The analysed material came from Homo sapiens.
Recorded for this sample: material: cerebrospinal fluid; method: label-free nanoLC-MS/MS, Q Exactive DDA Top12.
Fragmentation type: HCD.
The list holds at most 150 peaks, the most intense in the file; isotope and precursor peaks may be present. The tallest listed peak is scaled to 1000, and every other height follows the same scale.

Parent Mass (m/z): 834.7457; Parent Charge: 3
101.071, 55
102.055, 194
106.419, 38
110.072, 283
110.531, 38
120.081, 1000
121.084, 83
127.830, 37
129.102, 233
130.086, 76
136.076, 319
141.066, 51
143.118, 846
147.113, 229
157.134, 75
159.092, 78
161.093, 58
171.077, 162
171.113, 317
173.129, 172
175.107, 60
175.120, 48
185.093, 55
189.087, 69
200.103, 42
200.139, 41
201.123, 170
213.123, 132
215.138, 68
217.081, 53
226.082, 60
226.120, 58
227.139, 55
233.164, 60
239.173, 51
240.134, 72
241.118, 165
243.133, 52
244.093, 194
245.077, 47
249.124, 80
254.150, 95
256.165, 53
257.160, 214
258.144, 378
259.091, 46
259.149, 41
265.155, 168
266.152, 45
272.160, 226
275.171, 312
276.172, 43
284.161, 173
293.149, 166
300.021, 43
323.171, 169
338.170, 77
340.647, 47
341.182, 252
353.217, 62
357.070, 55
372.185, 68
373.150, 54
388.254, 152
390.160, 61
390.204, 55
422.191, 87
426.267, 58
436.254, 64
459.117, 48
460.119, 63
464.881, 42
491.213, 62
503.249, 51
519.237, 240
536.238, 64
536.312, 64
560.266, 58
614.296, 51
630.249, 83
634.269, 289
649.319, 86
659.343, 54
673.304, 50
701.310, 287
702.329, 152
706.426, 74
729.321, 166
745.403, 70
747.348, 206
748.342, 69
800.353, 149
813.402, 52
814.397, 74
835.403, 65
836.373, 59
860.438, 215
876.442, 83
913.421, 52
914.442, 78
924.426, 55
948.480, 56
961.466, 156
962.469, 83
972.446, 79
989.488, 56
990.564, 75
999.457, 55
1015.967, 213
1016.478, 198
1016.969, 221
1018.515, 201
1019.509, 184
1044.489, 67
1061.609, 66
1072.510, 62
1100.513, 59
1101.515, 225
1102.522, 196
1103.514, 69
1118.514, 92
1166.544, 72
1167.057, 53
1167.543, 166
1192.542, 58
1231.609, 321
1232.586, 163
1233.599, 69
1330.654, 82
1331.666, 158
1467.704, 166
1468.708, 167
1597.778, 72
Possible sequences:
  GLTSLADTFEHVIEELLDEDQK [99%]
Mods: none
Formula: C109H172N26O41
Error: -0.8 ppm
Intensity explained: 55%
Bonds covered: 16 of 21
From protein: Neurotrophic factor BDNF precursor form (BDNF, P23560)
Protein positions: 55-76
Species: Homo sapiens
Marked peaks: 147.113 y1 | 275.171 y2 | 390.204 y3 | 519.237 y4 | 634.269 y5 | 747.348 y6 | 860.438 y7 | 989.488 y8 | 1118.514 y9 | 1231.609 y10 | 1330.654 y11 | 1467.704 y12 | 1015.967 y17++ | 1072.510 y18++ | 1166.544 y20++ | 171.113 b2 | 272.160 b3 | 129.102 y1-H2O | 130.086 y1-NH3 | 257.160 y2-H2O | 258.144 y2-NH3 | 372.185 y3-H2O | 972.446 y8-NH3 | 1100.513 y9-H2O | 1101.515 y9-NH3 | 914.442 y15-NH3++ | 254.150 b3-H2O | 341.182 b4-H2O | 143.118 a2 | 161.093 TS-CO internal | 171.077 TS-H2O internal | 173.129 SL-CO internal | 189.087 TS internal | 201.123 SL internal | 215.138 LT internal | 217.081 DT internal | 243.133 IE internal | 244.093 DQ internal | 245.077 DE internal | 249.124 TF internal | 259.091 EE internal | 101.071 Imm-Q | 102.055 Imm-E | 110.072 Imm-H | 120.081 Imm-F | 121.084 Imm-F iso1 | 259.149 y2-NH3 iso1 | 276.172 y2 iso1 | 1102.522 y9-NH3 iso1 | 1468.708 y12 iso1